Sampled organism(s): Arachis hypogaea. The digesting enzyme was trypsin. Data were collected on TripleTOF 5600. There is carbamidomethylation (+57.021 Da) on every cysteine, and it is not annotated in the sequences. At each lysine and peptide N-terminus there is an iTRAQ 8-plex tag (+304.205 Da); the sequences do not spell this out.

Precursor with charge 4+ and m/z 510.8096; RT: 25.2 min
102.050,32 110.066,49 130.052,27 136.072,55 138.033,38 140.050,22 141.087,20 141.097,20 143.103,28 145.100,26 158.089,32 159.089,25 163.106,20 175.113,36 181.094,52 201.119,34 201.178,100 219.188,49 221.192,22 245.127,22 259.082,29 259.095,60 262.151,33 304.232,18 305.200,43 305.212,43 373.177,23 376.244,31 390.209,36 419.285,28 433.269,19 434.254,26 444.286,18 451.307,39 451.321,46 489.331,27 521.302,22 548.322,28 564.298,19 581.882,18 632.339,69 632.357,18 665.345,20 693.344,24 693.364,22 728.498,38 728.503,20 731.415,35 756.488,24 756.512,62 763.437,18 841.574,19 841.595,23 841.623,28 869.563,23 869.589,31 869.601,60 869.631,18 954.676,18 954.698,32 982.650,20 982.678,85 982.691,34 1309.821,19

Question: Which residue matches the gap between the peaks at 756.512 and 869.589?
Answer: A difference of 113.077 is observed; it matches leucine or isoleucine (L/I), residue mass 113.084.

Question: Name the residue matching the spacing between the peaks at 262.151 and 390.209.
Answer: The interval measures 128.058 and matches glutamine (Q), residue mass 128.059.

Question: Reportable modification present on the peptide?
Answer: No, nothing to report.

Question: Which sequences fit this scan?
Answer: RPVVLLPTEVELQSR (confident, 99%)

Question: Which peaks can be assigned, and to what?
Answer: y2-NH3+ = 245.127, y2+ = 262.151, tag ion = 305.212, y3-NH3+ = 373.177, y3+ = 390.209, b8-H2O++ = 581.882, y5+ = 632.339, y6+ = 731.415, b4+ = 756.512, a5+ = 841.595, b5+ = 869.589, a6+ = 954.676, b6+ = 982.678, b9+ = 1309.821

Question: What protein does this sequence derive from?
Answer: ATP-grasp domain-containing protein (Ahy_B04g071272, A0A444ZKC8), residues 327 to 341.

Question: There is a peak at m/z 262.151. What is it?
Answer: The signal at m/z 262.151 is annotated y2+: the last 2 residues (SR), charge 1+.

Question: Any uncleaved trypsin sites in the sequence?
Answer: No site was missed.

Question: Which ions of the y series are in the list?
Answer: y2, y3, y5 and y6.